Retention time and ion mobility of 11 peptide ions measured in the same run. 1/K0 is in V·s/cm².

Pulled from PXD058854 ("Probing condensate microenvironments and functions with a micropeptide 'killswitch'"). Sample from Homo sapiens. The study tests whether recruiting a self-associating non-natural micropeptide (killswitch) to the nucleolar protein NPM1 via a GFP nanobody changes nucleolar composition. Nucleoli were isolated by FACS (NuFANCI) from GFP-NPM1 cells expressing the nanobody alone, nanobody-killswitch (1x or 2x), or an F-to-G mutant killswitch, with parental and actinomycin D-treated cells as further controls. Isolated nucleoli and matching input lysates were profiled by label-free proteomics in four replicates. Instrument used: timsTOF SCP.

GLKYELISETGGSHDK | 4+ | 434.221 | 25.0 min | 0.763
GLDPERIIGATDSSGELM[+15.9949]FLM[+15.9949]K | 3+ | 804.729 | 48.3 min | 0.953
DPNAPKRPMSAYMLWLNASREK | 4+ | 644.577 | 39.5 min | 0.924
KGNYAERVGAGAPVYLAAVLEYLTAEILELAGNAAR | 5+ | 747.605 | 65.7 min | 1.035
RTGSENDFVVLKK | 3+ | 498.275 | 21.1 min | 0.786
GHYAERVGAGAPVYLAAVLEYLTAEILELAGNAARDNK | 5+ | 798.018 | 65.1 min | 1.067
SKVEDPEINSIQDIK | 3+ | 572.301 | 28.9 min | 0.822
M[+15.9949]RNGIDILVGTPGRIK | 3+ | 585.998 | 33.6 min | 0.889
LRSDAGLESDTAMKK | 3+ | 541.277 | 15.4 min | 0.849
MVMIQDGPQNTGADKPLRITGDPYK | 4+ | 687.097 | 34.1 min | 0.958
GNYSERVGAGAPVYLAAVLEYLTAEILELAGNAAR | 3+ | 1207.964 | 66.2 min | 1.193